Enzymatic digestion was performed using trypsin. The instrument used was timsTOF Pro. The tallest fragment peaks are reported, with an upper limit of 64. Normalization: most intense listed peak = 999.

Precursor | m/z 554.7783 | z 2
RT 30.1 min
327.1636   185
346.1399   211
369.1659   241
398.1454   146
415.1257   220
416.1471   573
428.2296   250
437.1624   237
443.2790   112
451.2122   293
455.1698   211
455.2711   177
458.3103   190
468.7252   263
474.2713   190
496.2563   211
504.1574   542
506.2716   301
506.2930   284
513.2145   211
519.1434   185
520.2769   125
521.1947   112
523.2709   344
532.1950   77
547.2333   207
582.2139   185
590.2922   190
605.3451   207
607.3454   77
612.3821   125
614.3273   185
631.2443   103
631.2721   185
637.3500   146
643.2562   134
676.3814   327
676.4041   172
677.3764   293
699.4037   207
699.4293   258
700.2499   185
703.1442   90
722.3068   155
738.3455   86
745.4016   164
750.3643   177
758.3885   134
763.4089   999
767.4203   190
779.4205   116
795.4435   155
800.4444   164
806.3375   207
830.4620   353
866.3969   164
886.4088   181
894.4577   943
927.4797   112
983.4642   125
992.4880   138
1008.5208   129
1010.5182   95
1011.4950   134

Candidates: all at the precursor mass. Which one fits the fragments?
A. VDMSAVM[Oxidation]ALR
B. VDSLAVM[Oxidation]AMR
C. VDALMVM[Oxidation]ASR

A
Matching b and y ions: 6 for A, 1 for B and 1 for C.

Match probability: 0.99
Ions assigned: y7 at 763.4089, y8 at 894.4577, y6 at 676.3814, y4 at 506.2716, b3 at 346.1399, y5 at 605.3451, y7-H2O at 745.4016, y6-CH4SO at 612.3821